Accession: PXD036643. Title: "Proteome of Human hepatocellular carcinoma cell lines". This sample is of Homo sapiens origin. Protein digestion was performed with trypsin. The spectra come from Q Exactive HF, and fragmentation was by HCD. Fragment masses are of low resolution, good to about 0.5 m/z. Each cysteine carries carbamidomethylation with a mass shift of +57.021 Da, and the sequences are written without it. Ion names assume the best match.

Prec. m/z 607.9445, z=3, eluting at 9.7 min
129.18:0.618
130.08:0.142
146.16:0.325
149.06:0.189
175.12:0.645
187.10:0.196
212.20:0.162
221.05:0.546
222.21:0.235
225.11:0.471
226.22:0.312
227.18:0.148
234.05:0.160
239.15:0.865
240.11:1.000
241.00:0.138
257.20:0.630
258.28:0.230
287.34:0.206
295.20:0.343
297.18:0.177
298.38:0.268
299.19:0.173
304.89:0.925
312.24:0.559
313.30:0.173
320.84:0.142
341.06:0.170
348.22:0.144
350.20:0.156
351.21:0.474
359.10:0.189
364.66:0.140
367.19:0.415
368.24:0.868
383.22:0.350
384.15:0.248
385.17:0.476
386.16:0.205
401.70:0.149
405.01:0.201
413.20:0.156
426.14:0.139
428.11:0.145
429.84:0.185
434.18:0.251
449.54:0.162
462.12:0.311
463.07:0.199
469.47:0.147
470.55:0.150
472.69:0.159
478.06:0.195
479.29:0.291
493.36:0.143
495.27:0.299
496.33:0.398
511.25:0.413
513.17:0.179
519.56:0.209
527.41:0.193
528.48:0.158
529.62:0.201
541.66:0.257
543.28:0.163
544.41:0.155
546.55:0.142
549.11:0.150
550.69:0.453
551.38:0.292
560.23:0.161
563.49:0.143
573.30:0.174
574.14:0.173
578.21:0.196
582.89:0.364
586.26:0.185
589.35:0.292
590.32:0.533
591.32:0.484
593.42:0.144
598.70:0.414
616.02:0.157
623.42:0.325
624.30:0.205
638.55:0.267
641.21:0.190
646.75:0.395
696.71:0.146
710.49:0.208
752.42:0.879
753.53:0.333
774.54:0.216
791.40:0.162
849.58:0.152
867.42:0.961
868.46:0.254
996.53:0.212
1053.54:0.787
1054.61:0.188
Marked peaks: 175.12 (y(1)); 239.15 (b(2)-H2O); 240.11 (b(2)-NH3); 257.20 (b(2)); 304.89 (y(5)(2+)); 312.24 (y(2)); 348.22 (y(6)(2+)); 367.19 (b(3)-H2O); 383.22 (y(3)); 385.17 (b(3)); 434.18 (y(8)(2+)); 495.27 (b(4)-H2O); 511.25 (y(4)); 513.17 (b(4)); 527.41 (y(10)(2+)); 590.32 (y(5)-H2O); 641.21 (b(5)); 752.42 (y(7)); 753.53 (y(7) iso1); 867.42 (y(8)); 868.46 (y(8) iso1); 996.53 (y(9)); 1053.54 (y(10)); 1054.61 (y(10) iso1)
Assignment: QQQQQQGEDGSPQAHR, 99%
PTMs: none | Formula: C71H112N28O29 | Matched intensity: 39% | Bonds covered: 14 of 15 | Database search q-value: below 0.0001 | Source protein: Androgen receptor (AR, P10275) | Location: 86-101 | Protein's organism: Homo sapiens | Residues the ladder does not order: none